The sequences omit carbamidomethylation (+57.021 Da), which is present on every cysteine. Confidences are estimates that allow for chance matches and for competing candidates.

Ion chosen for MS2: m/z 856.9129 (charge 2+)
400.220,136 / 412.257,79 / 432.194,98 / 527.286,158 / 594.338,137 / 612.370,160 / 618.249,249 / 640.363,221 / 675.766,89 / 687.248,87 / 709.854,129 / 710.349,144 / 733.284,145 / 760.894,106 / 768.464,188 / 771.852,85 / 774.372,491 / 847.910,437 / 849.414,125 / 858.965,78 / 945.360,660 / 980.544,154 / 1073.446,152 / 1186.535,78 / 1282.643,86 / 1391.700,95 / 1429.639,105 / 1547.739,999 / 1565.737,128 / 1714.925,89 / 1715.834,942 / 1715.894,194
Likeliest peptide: LGIQDLKPDN[Deamidated]ADHEF
Confidence: 0.98
Other possibilities: none found
PTMs: deamidation on N10 | Chemical formula: C75H113N19O27 | Theoretical neutral mass: 1711.8053 Da | Backbone bonds with an ion: 11 of 14 | Precursor neutral mass: 1711.811 Da
Fragment matches: 412.257 -> b4, 432.194 -> y3, 527.286 -> b5, 612.370 -> a6, 618.249 -> y5, 640.363 -> b6, 709.854 -> b13^2, 733.284 -> y6, 768.464 -> b7, 771.852 -> y13^2, 774.372 -> b14^2, 847.910 -> prec-H2O^2, 945.360 -> y8, 980.544 -> b9, 1073.446 -> y9, 1186.535 -> y10, 1429.639 -> y12, 1547.739 -> b14

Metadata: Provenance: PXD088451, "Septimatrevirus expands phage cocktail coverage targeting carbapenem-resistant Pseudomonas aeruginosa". The protease here was trypsin. Instrument for these spectra: timsTOF HT.